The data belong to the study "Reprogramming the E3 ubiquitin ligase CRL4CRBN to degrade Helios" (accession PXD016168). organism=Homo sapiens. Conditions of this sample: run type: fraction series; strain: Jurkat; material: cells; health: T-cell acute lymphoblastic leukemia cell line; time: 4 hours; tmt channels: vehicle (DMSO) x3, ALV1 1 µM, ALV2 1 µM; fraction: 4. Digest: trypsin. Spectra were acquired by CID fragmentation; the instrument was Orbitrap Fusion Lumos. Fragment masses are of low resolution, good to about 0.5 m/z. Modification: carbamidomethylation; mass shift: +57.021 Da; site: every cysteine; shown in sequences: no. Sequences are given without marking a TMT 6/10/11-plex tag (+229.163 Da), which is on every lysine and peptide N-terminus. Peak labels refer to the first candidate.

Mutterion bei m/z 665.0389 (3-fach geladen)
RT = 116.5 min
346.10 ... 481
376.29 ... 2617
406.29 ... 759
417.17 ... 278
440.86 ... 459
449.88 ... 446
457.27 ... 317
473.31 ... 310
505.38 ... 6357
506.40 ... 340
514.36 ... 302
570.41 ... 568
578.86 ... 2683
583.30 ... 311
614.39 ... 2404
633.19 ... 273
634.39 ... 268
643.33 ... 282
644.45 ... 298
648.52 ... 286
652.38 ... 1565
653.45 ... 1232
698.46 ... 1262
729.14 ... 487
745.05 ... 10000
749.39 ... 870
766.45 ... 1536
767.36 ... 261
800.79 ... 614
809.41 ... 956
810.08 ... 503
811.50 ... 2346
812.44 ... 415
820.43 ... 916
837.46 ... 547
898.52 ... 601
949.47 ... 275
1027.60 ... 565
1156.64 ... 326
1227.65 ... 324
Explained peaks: 376.29 -> y1; 440.86 -> b6-18^2+; 449.88 -> b6^2+; 457.27 -> b2; 505.38 -> y2; 506.40 -> y2 M+1; 514.36 -> b7^2+; 570.41 -> b3; 578.86 -> b8^2+; 614.39 -> b9^2+; 648.52 -> y9^2+; 652.38 -> y3; 698.46 -> b4; 745.05 -> b11^2+; 749.39 -> y4-17; 766.45 -> y4; 767.36 -> y4 M+1; 809.41 -> b12^2+ or y12-18^2+; 811.50 -> b5; 812.44 -> b5 M+1; 820.43 -> y5-17; 837.46 -> y5; 898.52 -> b6; 949.47 -> y6-17; 1027.60 -> b7; 1156.64 -> b8; 1227.65 -> b9
Ranked matches:
  QVLQISEEANFEK (firm, 99%)
Modifications: only the fixed ones
Formula: C83[13C]8H147N19[15N]2O28
Theoretical neutral mass: 1992.0934 Da
Matched intensity: 87%
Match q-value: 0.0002
Organism: Homo sapiens
Precursor neutral mass: 1992.095 Da